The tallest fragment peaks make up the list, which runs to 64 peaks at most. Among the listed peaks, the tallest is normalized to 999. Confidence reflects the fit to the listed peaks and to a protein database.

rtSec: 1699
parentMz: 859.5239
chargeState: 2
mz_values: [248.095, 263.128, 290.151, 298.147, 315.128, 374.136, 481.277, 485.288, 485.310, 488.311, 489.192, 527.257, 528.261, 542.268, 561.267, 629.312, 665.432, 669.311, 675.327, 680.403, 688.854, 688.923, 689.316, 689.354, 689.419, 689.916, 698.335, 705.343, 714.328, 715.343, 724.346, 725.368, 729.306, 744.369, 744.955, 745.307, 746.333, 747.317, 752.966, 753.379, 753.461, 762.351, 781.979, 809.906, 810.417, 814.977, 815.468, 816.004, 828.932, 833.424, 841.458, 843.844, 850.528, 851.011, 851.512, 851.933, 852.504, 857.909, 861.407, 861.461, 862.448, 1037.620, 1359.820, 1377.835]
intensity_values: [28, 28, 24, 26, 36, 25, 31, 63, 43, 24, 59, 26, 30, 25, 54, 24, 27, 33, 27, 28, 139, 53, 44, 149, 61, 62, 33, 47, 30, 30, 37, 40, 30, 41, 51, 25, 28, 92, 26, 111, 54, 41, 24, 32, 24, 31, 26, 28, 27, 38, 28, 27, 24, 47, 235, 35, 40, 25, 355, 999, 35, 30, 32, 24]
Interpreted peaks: 485.288 (y4) | 665.432 (b6) | 680.403 (y12-NH3++) | 688.923 (y12++) | 689.419 (y12++ isotope) | 689.916 (y12++ 2nd isotope) | 752.966 (y13++) | 841.458 (y7) | 851.011 (prec-NH3++)
Peptide candidates: {"VNKPIILVLNEGRPR": "90%"}
Formula: C77H136N24O20
Precursor error: -1.8 ppm
Intensity explained: 10%
Bonds covered: 5 of 14
Order not fixed by the main ion series: V1-N2, P4-I6, L7-V8, L9-E11, G12-R15

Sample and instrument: Taxonomy: Flavobacterium sp. F52. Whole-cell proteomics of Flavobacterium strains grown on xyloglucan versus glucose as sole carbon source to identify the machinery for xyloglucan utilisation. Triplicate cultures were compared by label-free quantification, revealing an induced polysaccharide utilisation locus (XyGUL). Experimental condition: strain: DSM2064 (UW101); material: whole cells; medium: minimal A medium with xyloglucan. Cleaved with trypsin. The instrument used was Orbitrap Fusion.